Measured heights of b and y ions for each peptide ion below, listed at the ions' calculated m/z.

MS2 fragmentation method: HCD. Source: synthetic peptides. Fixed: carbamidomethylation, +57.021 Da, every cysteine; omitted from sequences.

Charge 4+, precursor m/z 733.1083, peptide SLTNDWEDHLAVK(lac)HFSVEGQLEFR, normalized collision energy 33
1) (175.119, 19%) (y1)
2) (201.123, 50%) (b2)
3) (226.119, 1%) (y3++)
4) (302.171, 6%) (b3)
5) (322.187, 41%) (y2)
6) (451.230, 14%) (y3)
7) (564.314, 15%) (y4)
8) (674.836, 22%) (y11++)
9) (692.373, 5%) (y5)
10) (738.371, 3%) (y18+++)
11) (749.394, 46%) (y6)
12) (774.894, 8%) (y12++)
13) (800.397, 11%) (y19+++)
14) (824.428, 5%) (y13++)
15) (827.068, 2%) (b21+++)
16) (838.740, 9%) (y20+++)
17) (859.947, 15%) (y14++)
18) (876.754, 8%) (y21+++)
19) (878.437, 53%) (y7)
20) (910.437, 33%) (y22+++)
21) (916.489, 12%) (y15++)
22) (977.505, 36%) (y8)
23) (985.018, 13%) (y16++)
24) (1042.532, 11%) (y17++)
25) (1064.537, 100%) (y9)
26) (1107.053, 11%) (y18++)
27) (1183.556, 4%) (b20++)
28) (1200.093, 8%) (y19++)
29) (1211.605, 66%) (y10)
30) (1257.606, 7%) (y20++)
31) (1282.570, 2%) (b11)
32) (1348.664, 24%) (y11)
33) (1381.638, 15%) (b12)
34) (1548.781, 8%) (y12)
35) (1647.849, 3%) (y13)
36) (1718.886, 4%) (y14)

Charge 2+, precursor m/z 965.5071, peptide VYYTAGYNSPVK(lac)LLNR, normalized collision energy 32
1) (175.119, 32%) (y1)
2) (263.139, 98%) (b2)
3) (289.162, 28%) (y2)
4) (402.246, 40%) (y3)
5) (426.202, 22%) (b3)
6) (515.330, 36%) (y4)
7) (527.250, 13%) (b4)
8) (598.287, 2%) (b5)
9) (655.309, 5%) (b6)
10) (715.446, 20%) (y5)
11) (752.910, 1%) (y13++)
12) (814.515, 4%) (y6)
13) (911.567, 75%) (y7)
14) (932.415, 3%) (b8)
15) (998.599, 32%) (y8)
16) (1019.447, 2%) (b9)
17) (1112.642, 74%) (y9)
18) (1215.568, 2%) (b11)
19) (1275.706, 26%) (y10)
20) (1332.727, 100%) (y11)
21) (1403.764, 32%) (y12)
22) (1504.812, 26%) (y13)
23) (1528.768, 1%) (b13)
24) (1667.875, 1%) (y14)

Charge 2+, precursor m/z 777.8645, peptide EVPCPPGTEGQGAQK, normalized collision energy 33
1) (147.113, 15%) (y1)
2) (229.118, 4%) (b2)
3) (275.171, 3%) (y2)
4) (486.741, 10%) (y10++)
5) (535.267, 100%) (y11++)
6) (588.310, 3%) (y6)
7) (663.809, 4%) (y13++)
8) (717.353, 3%) (y7)
9) (737.329, 3%) (b7)
10) (875.422, 10%) (y9)
11) (972.474, 22%) (y10)
12) (1069.527, 79%) (y11)
13) (1326.611, 4%) (y13)

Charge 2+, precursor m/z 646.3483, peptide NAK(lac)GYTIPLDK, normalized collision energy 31
1) (147.113, 14%) (y1)
2) (186.087, 13%) (b2)
3) (262.140, 15%) (y2)
4) (375.224, 9%) (y3)
5) (386.203, 27%) (b3)
6) (443.225, 8%) (b4)
7) (459.240, 1%) (b8++)
8) (472.277, 100%) (y4)
9) (553.808, 9%) (y9++)
10) (585.361, 2%) (y5)
11) (589.327, 1%) (y10++)
12) (606.288, 1%) (b5)
13) (686.408, 8%) (y6)
14) (707.336, 1%) (b6)
15) (820.420, 1%) (b7)
16) (849.472, 5%) (y7)
17) (906.493, 35%) (y8)
18) (917.473, 4%) (b8)
19) (1106.609, 8%) (y9)

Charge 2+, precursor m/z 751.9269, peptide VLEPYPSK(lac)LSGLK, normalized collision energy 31
1) (147.113, 18%) (y1)
2) (213.160, 84%) (b2)
3) (260.197, 11%) (y2)
4) (317.218, 4%) (y3)
5) (342.202, 11%) (b3)
6) (402.745, 1%) (y7++)
7) (404.250, 11%) (y4)
8) (439.255, 4%) (b4)
9) (451.271, 43%) (y8++)
10) (517.334, 9%) (y5)
11) (532.803, 14%) (y9++)
12) (581.329, 16%) (y10++)
13) (602.318, 1%) (b5)
14) (622.332, 1%) (b11++)
15) (645.851, 4%) (y11++)
16) (717.451, 3%) (y6)
17) (804.483, 9%) (y7)
18) (901.535, 100%) (y8)
19) (986.519, 1%) (b8)
20) (1064.599, 9%) (y9)
21) (1161.651, 65%) (y10)
22) (1186.635, 1%) (b10)
23) (1290.694, 3%) (y11)

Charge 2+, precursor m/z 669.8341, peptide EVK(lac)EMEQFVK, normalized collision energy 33
1) (147.113, 33%) (y1)
2) (229.118, 19%) (b2)
3) (246.181, 18%) (y2)
4) (393.250, 24%) (y3)
5) (429.234, 13%) (b3)
6) (521.308, 21%) (y4)
7) (555.779, 18%) (y8++)
8) (558.277, 3%) (b4)
9) (650.351, 32%) (y5)
10) (781.391, 80%) (y6)
11) (910.434, 100%) (y7)
12) (1110.550, 52%) (y8)

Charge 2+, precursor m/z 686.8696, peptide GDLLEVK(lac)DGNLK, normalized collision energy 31
1) (147.113, 69%) (y1)
2) (173.056, 28%) (b2)
3) (260.197, 20%) (y2)
4) (286.140, 100%) (b3)
5) (374.240, 3%) (y3)
6) (399.224, 50%) (b4)
7) (414.229, 24%) (b7++)
8) (423.240, 6%) (y7++)
9) (431.261, 14%) (y4)
10) (528.266, 9%) (b5)
11) (546.288, 41%) (y5)
12) (746.404, 69%) (y6)
13) (827.451, 8%) (b7)
14) (845.473, 68%) (y7)
15) (942.478, 12%) (b8)
16) (974.515, 76%) (y8)
17) (999.499, 21%) (b9)
18) (1087.599, 21%) (y9)
19) (1226.626, 4%) (b11)

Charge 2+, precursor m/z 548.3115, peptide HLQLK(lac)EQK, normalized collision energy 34
1) (147.113, 42%) (y1)
2) (251.150, 100%) (b2)
3) (275.171, 22%) (y2)
4) (346.708, 7%) (b5++)
5) (379.209, 19%) (b3)
6) (404.214, 15%) (y3)
7) (492.293, 28%) (b4)
8) (604.330, 24%) (y4)
9) (692.409, 32%) (b5)
10) (717.414, 30%) (y5)
11) (821.452, 43%) (b6)
12) (845.473, 73%) (y6)
13) (949.510, 12%) (b7)
14) (958.557, 78%) (y7)

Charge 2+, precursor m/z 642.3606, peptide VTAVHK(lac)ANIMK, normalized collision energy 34
1) (147.113, 73%) (y1)
2) (201.123, 30%) (b2)
3) (272.160, 56%) (b3)
4) (278.153, 55%) (y2)
5) (371.229, 5%) (b4)
6) (391.237, 7%) (y3)
7) (447.246, 13%) (b8++)
8) (457.250, 64%) (y7++)
9) (503.788, 7%) (b9++)
10) (505.280, 12%) (y4)
11) (506.784, 27%) (y8++)
12) (508.288, 26%) (b5)
13) (542.303, 24%) (y9++)
14) (576.317, 37%) (y5)
15) (592.826, 42%) (y10++)
16) (708.404, 22%) (b6)
17) (776.433, 63%) (y6)
18) (779.441, 18%) (b7)
19) (893.484, 67%) (b8)
20) (913.492, 100%) (y7)
21) (1006.568, 40%) (b9)
22) (1012.561, 27%) (y8)
23) (1083.598, 36%) (y9)
24) (1137.609, 9%) (b10)
25) (1184.646, 9%) (y10)

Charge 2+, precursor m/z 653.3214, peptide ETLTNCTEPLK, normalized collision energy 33
1) (147.113, 65%) (y1)
2) (231.098, 24%) (b2)
3) (260.197, 9%) (y2)
4) (344.182, 3%) (b3)
5) (357.250, 100%) (y3)
6) (445.229, 3%) (b4)
7) (486.292, 9%) (y4)
8) (559.272, 4%) (b5)
9) (587.340, 13%) (y5)
10) (747.371, 23%) (y6)
11) (861.413, 30%) (y7)
12) (962.461, 33%) (y8)
13) (1075.545, 6%) (y9)

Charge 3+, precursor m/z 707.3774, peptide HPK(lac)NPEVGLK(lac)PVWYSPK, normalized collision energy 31
1) (147.113, 70%) (y1)
2) (235.119, 7%) (b2)
3) (244.166, 21%) (y2)
4) (275.143, 4%) (b4++)
5) (323.669, 4%) (b5++)
6) (331.198, 32%) (y3)
7) (388.190, 11%) (b6++)
8) (435.235, 4%) (b3)
9) (437.725, 2%) (b7++)
10) (438.734, 14%) (y7++)
11) (466.235, 7%) (b8++)
12) (494.261, 13%) (y4)
13) (538.792, 12%) (y8++)
14) (549.278, 35%) (b4)
15) (595.334, 3%) (y9++)
16) (646.331, 1%) (b5)
17) (673.379, 1%) (y11++)
18) (680.340, 21%) (y5)
19) (775.373, 22%) (b6)
20) (779.409, 4%) (y6)
21) (786.427, 1%) (y13++)
22) (874.442, 7%) (b7)
23) (876.461, 100%) (y7)
24) (931.463, 28%) (b8)
25) (1044.547, 34%) (b9)
26) (1076.578, 14%) (y8)
27) (1189.662, 3%) (y9)
28) (1244.663, 8%) (b10)
29) (1246.683, 3%) (y10)

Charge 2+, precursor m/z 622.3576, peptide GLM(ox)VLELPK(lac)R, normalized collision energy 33
1) (171.113, 18%) (b2)
2) (175.119, 35%) (y1)
3) (318.148, 66%) (b3)
4) (417.217, 13%) (b4)
5) (472.288, 60%) (y3)
6) (530.301, 4%) (b5)
7) (585.372, 53%) (y4)
8) (659.343, 3%) (b6)
9) (714.414, 92%) (y5)
10) (827.499, 100%) (y6)
11) (926.567, 69%) (y7)
12) (1073.602, 4%) (y8)

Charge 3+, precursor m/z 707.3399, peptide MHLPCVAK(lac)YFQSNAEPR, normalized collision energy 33
1) (175.119, 33%) (y1)
2) (269.107, 31%) (b2)
3) (272.172, 79%) (y2)
4) (382.191, 42%) (b3)
5) (472.251, 10%) (y4)
6) (586.294, 26%) (y5)
7) (673.326, 100%) (y6)
8) (767.863, 8%) (b12++)
9) (801.385, 73%) (y7)
10) (924.924, 8%) (b15++)
11) (948.453, 82%) (y8)
12) (1111.517, 65%) (y9)